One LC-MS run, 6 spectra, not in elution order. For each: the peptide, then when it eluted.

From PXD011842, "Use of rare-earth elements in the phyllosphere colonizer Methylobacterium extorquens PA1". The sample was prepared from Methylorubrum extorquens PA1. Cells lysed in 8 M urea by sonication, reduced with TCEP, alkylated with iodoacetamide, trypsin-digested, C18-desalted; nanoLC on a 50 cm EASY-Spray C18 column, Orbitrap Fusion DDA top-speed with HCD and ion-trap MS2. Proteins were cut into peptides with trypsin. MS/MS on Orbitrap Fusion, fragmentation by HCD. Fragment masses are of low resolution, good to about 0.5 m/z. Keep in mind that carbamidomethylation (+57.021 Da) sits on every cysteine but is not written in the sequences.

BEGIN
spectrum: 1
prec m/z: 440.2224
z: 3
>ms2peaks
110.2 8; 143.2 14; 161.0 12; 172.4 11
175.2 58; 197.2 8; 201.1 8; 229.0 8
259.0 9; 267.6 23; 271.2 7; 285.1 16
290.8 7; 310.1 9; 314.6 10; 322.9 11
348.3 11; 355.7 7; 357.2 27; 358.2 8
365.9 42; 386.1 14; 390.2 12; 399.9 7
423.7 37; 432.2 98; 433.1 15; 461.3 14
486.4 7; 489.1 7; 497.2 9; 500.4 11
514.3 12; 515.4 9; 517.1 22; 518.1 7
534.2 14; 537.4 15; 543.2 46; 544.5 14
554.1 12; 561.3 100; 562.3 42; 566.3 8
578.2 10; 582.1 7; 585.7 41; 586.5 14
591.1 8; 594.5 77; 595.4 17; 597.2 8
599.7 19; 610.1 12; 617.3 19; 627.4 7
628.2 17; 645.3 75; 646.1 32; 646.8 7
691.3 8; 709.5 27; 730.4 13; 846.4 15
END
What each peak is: y1 at 175.2; y4 at 432.2; y5 at 561.3; y9(2+) at 537.4; y10(2+) at 594.5; b4 at 517.1; b5 at 645.3; y2-NH3 at 271.2; y3-H2O at 357.2; b2-NH3 at 229.0; b5-H2O at 627.4; y3-H2O M+1 at 358.2; y4 M+1 at 433.1; b4 M+1 at 518.1; y5 M+1 at 562.3; b5 M+1 at 646.1
Best match: MNRDQIEGSLR (almost certain, 99%)
Recorded at 27.2 min

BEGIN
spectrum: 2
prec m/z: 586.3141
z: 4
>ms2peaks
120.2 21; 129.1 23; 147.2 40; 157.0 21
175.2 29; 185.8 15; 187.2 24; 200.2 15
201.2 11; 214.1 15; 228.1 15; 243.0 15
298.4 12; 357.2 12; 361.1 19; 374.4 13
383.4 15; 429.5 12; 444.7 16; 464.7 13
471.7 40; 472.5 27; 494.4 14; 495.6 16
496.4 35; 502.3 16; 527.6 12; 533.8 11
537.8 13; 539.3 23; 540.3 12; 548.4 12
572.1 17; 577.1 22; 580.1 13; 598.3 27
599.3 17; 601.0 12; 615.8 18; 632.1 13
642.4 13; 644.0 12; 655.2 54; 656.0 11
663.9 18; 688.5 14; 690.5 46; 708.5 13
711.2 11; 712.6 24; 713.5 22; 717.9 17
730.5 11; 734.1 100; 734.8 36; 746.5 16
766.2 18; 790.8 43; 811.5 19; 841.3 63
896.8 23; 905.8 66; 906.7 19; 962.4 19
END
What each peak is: y4 at 496.4; y5(2+) at 298.4; y6 at 708.5; y11(2+) at 655.2; y13(2+) at 734.1; y14(2+) at 790.8; y14(3+) at 527.6; y15(2+) at 841.3; y16(2+) at 905.8; y17(2+) at 962.4; a2 at 147.2; y1 or b2 at 175.2; y12(2+) or y6-H2O at 690.5
Best match: SSSGTIETLSAITRDDLVALHR (almost certain, 99%)
Recorded at 72.0 min

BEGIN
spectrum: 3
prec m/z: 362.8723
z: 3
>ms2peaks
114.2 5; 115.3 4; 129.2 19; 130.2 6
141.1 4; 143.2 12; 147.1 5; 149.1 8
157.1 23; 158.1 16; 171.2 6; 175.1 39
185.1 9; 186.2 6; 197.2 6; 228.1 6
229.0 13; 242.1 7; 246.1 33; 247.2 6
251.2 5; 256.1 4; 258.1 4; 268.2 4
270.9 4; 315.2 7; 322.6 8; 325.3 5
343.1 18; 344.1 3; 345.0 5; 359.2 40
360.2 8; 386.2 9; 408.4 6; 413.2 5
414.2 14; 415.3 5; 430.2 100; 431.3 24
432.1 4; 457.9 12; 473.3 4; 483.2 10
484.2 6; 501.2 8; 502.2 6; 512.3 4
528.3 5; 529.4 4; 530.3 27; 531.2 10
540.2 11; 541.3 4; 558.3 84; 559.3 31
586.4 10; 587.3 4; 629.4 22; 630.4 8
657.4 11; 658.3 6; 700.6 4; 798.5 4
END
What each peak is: y1 at 175.1; y3 at 359.2; y5 at 473.3; y6 at 586.4; y7 at 657.4; b2 at 228.1; b3 at 315.2; b5 at 501.2; b5(2+) at 251.2; y1-H2O at 157.1; b5-H2O at 483.2; b4 or y9(2+) at 430.2; y3 M+1 at 360.2; y6 M+1 at 587.3; y7 M+1 at 658.3
Best match: ARSDALGGAIR (highly likely, 90%); alternatively RGEASGVALAR (less likely, 5%)
More than one sequence is compatible with the scan.
Recorded at 14.6 min

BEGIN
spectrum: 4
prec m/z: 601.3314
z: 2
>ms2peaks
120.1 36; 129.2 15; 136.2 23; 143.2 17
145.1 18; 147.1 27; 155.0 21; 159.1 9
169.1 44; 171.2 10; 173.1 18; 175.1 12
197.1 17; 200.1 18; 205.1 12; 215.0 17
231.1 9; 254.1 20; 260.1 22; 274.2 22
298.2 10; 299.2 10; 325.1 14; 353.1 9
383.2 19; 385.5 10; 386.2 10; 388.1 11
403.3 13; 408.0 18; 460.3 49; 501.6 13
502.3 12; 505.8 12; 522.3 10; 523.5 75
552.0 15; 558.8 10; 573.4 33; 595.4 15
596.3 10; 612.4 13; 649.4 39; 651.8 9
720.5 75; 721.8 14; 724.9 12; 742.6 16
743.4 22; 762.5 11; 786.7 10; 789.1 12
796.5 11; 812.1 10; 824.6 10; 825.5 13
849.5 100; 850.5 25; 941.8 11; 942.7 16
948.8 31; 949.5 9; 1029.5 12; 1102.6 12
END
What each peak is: y1 at 175.1; y2 at 274.2; y3 at 403.3; y4 at 460.3; y5 at 573.4; y6 at 720.5; y7 at 849.5; y8 at 948.8; y9(2+) at 523.5; y10 at 1102.6; y10(2+) at 552.0; b3 at 254.1; b4 at 353.1; b7 at 742.6; y3-NH3 at 386.2; a2 at 129.2; imm. F at 120.1; y7 M+1 at 850.5
Best match: VGPVEFLGEVR (almost certain, 99%)
Recorded at 68.8 min

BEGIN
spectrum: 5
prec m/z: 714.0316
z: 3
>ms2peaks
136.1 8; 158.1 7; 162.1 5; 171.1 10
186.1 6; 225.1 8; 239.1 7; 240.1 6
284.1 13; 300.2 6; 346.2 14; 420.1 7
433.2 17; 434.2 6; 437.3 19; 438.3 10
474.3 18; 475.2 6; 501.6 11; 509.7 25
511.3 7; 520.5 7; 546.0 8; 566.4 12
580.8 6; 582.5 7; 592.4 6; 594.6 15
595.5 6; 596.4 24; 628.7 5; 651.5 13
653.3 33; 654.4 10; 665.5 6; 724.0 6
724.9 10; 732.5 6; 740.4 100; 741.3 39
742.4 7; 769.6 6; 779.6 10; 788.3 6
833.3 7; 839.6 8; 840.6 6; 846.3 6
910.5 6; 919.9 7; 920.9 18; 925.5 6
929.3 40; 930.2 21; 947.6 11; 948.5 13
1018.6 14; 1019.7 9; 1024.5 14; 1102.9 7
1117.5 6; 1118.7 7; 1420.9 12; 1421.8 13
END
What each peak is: y4 at 346.2; y5 at 433.2; y6 at 596.4; y7 at 653.3; y8 at 740.4; y9 at 839.6; y9(2+) at 420.1; y10 at 910.5; y11 at 1024.5; y15 at 1420.9; y16(2+) at 779.6; y19(2+) at 929.3; b2 at 171.1; b3 at 284.1; b13(2+) at 651.5; y1-NH3 at 158.1; y19-H2O(2+) at 919.9; imm. Y at 136.1; y5 M+1 at 434.2; y7 M+1 at 654.4; y8 M+1 at 741.3; y15 M+1 at 1421.8
Best match: GLIPSDHPVSINAVSGYSGGGR (almost certain, 99%)
Recorded at 58.9 min

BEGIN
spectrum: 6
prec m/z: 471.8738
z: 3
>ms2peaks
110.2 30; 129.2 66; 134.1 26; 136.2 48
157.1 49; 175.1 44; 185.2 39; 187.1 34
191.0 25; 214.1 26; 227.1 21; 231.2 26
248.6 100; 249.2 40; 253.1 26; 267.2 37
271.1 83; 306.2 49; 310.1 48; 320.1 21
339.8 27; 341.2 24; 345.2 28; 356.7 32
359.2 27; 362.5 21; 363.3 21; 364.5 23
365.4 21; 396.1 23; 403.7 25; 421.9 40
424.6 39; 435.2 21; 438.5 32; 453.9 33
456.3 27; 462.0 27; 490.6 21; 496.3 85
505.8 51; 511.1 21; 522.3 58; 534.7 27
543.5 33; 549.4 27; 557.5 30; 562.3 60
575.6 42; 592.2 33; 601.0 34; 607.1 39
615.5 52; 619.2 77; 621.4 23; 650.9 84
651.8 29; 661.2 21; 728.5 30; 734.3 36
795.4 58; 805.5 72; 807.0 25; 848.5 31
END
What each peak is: y1 at 175.1; y2 at 306.2; y3 at 435.2; y4 at 522.3; y5 at 619.2; y6 at 734.3; y7(2+) at 396.1; y8 at 848.5; y8(2+) at 424.6; b8 at 795.4; b10(2+) at 490.6; y1-H2O at 157.1; imm. H at 110.2
Best match: VAEHEGGDPSEMR (almost certain, 99%)
Recorded at 13.8 min